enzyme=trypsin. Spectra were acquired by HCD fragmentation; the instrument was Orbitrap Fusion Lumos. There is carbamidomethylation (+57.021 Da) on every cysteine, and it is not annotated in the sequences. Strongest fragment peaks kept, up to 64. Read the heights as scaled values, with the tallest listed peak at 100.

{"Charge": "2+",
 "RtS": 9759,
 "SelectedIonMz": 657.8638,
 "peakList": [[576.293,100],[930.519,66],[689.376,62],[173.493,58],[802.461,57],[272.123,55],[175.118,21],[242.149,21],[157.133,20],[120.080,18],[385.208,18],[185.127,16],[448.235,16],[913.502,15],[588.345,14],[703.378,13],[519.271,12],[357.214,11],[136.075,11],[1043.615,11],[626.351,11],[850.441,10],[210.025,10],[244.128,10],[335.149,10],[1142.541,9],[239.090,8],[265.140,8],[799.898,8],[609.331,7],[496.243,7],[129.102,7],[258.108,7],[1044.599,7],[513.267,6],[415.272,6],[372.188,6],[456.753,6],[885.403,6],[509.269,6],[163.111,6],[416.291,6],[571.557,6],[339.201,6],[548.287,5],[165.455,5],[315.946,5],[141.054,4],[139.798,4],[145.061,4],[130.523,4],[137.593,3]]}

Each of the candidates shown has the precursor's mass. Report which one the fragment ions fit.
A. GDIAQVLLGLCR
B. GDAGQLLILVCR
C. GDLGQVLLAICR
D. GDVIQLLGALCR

The answer is GDVIQLLGALCR, option D. Matched b and y fragment ions: 3 for A, 2 for B, 4 for C and 12 for D.

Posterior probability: 99%
Fragment ions: 145.06 is a2 | 157.13 is int. AL-CO | 175.12 is y1 | 185.13 is int. AL | 242.15 is int. IQ | 244.13 is a3 | 272.12 is b3 | 335.15 is y2 | 357.21 is a4 | 385.21 is b4 | 448.24 is y3 | 496.24 is b5-NH3 | 513.27 is b5 | 519.27 is y4 | 576.29 is y5 | 626.35 is b6 | 689.38 is y6 | 802.46 is y7 | 930.52 is y8